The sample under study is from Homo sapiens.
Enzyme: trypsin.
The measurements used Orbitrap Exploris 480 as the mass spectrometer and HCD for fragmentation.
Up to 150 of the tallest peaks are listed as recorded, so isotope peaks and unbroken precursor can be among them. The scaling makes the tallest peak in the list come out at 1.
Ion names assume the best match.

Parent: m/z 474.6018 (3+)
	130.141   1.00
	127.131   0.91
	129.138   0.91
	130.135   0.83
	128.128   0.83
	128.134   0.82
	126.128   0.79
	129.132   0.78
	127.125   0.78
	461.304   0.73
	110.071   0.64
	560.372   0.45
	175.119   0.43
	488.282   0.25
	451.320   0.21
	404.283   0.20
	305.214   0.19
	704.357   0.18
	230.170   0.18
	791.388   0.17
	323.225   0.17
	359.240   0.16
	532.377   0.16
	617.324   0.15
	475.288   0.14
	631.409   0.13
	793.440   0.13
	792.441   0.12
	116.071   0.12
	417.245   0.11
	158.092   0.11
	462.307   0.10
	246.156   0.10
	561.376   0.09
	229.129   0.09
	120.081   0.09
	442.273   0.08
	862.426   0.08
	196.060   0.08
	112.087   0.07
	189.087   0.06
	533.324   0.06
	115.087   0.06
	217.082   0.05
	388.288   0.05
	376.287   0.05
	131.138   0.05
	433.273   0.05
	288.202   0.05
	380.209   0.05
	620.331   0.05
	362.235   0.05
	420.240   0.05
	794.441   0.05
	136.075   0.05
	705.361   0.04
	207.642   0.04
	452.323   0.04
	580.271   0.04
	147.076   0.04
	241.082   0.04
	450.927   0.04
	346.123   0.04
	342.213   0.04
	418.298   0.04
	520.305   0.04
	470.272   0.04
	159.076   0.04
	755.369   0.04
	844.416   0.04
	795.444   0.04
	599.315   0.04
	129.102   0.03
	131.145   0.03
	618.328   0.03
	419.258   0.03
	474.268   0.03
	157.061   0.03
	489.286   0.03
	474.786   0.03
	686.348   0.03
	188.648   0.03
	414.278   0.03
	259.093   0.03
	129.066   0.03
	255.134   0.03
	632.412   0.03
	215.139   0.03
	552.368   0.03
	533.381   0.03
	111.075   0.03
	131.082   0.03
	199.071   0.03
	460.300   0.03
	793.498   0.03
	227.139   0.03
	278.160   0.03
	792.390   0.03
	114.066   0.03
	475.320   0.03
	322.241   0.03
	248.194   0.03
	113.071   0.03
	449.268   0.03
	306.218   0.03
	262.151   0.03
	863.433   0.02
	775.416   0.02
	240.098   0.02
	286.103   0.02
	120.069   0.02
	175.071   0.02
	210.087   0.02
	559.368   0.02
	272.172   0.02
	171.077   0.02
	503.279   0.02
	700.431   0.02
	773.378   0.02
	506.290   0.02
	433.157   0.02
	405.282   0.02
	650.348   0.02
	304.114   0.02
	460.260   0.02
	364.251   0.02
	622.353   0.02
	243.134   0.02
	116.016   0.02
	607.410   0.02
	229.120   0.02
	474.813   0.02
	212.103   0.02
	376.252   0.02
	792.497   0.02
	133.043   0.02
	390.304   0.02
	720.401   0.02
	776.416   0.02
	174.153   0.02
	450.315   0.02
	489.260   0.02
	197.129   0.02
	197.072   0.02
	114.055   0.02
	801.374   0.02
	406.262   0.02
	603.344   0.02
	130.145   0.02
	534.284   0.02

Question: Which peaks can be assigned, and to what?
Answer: 175.119 (y1) | 246.156 (y2) | 359.240 (y3) | 488.282 (y4) | 617.324 (y5) | 704.357 (y6) | 791.388 (y7) | 862.426 (y8) | 404.283 (b1) | 461.304 (b2) | 560.372 (b3) | 631.409 (b4) | 158.092 (y1-17) | 229.129 (y2-17) | 342.213 (y3-17) | 470.272 (y4-18) | 599.315 (y5-18) | 686.348 (y6-18) | 773.378 (y7-18) | 844.416 (y8-18) | 700.431 (b5-18) | 376.287 (a1) | 532.377 (a3) | 131.082 (int. AS-28) | 147.076 (int. SS-28) | 157.061 (int. SS-18) | 159.076 (int. AS) | 175.071 (int. SS) | 189.087 (int. SE-28) | 199.071 (int. SE-18) | 215.139 (int. EL-28) | 217.082 (int. SE) | 241.082 (int. EE-18) | 243.134 (int. EL) | 259.093 (int. EE) | 286.103 (int. SSE-18) | 304.114 (int. SSE) | 346.123 (int. SEE) | 433.157 (int. SSEE) | 112.087 (imm R-17) | 305.214 (tag ion) | 126.128 (reporter) | 127.125 (reporter) | 127.131 (reporter) | 128.128 (reporter) | 128.134 (reporter) | 129.132 (reporter) | 129.138 (reporter) | 130.135 (reporter) | 130.141 (reporter) | 130.145 (reporter) | 131.138 (reporter) | 131.145 (reporter) | 306.218 (tag ion iso1) | 405.282 (b1 iso1) | 462.307 (b2 iso1) | 489.286 (y4 iso1) | 533.381 (a3 iso1) | 561.376 (b3 iso1) | 618.328 (y5 iso1) | 632.412 (b4 iso1) | 705.361 (y6 iso1) | 792.390 (y7 iso1) | 863.433 (y8 iso1)

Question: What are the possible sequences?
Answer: (+304.21)-VGVASSEELAR (almost certain, 99%)

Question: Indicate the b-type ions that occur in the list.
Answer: b1, b2, b3 and b4.

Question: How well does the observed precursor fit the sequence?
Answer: Referenced to the computed m/z of 474.6022, the error is -0.8 ppm.

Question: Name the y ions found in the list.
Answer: y1, y2, y3, y4, y5, y6, y7 and y8.

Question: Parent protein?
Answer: Synaptosomal-associated protein 29 (SNAP29, O95721), residues 73 to 83.